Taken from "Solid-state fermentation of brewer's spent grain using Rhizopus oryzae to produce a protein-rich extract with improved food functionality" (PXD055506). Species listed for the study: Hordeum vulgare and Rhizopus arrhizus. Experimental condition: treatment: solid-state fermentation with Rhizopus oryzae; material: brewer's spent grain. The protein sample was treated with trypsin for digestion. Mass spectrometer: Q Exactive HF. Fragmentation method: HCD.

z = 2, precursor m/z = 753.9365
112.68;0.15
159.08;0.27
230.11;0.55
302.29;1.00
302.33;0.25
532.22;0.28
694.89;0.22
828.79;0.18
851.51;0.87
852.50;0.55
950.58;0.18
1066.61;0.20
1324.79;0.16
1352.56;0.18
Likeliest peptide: TGAIVDVPVGPGVLGR
How sure: 90%
PTMs: none
Intensity explained: 41%
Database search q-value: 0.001
Residues whose order the peaks leave open: T1-G2, I4-D6, P8-R16
Peak assignments:
mz,ion
851.51,y(9)
950.58,y(10)
159.08,b(2)
230.11,b(3)
694.89,y(15)-17^2